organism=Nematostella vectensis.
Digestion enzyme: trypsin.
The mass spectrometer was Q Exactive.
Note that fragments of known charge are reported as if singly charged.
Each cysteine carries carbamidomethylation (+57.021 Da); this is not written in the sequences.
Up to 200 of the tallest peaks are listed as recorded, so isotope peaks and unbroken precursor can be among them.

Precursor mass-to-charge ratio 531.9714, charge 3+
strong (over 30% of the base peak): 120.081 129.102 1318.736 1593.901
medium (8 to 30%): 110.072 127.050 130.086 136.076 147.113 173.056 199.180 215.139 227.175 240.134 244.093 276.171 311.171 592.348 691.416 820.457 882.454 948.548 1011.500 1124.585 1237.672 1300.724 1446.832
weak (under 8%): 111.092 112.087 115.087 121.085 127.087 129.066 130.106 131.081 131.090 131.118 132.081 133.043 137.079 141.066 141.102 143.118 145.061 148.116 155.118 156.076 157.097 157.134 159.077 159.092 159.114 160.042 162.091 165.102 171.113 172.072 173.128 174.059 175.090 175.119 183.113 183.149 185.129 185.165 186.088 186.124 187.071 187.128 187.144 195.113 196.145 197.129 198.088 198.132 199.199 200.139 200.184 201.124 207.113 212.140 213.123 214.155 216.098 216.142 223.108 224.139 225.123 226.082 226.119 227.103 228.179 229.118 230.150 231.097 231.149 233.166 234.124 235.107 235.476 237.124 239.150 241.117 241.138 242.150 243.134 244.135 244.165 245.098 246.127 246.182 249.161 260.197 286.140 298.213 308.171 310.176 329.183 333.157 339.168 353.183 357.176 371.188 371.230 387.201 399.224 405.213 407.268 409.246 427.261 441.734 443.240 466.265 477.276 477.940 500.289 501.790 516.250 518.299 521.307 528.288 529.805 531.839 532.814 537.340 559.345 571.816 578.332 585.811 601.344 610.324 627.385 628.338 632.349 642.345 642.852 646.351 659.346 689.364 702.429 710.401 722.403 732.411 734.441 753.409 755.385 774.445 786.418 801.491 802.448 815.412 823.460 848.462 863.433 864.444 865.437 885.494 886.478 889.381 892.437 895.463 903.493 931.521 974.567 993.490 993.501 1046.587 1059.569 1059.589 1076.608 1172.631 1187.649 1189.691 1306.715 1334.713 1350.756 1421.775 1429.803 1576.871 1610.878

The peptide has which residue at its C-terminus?
K = lysine.

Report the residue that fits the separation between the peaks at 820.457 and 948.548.
The interval measures 128.091 and matches lysine (K), residue mass 128.095.

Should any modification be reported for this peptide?
No reportable modification.

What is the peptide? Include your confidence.
- FKEIQKEVANFLK - 99%

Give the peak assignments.
120.081	imm. F
121.085	imm. F isotope
129.102	y1-H2O
130.086	y1-NH3
130.106	y1-H2O isotope
131.090	y1-NH3 isotope
147.113	y1
148.116	y1 isotope
260.197	y2
276.171	b2
333.157	int. ANF
371.230	int. KEI
387.201	b3-H2O
405.213	b3
407.268	y3
443.240	b7-H2O++
466.265	y8-NH3++
500.289	b4-H2O
501.790	b8++
518.299	b4
521.307	y4
529.805	y9-H2O++
585.811	b10-NH3++
592.348	y5
628.338	b5-H2O
646.351	b5
659.346	b11-NH3++
691.416	y6
774.445	b6
802.448	y7-H2O
820.457	y7
885.494	b7-H2O
886.478	b7-NH3
903.493	b7
931.521	y8-NH3
948.548	y8
1059.589	y9-NH3
1076.608	y9
1187.649	b10
1189.691	y10
1300.724	y11-H2O
1306.715	a11
1318.736	y11
1334.713	b11
1429.803	b12-H2O
1446.832	y12
1593.901	precursor

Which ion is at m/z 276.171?
m/z 276.171 = b2; the first 2 residues (FK), charge 1+.

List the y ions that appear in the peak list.
y1, y2, y3, y4, y5, y6, y7, y8, y9, y10, y11 and y12.

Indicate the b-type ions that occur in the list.
b2, b3, b4, b5, b6, b7, b8, b10 and b11.

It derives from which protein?
Elongation factor 1-alpha (NEMVEDRAFT_v1g247215, A7SSW8), residues 167 to 179 (shared; other genes: 1).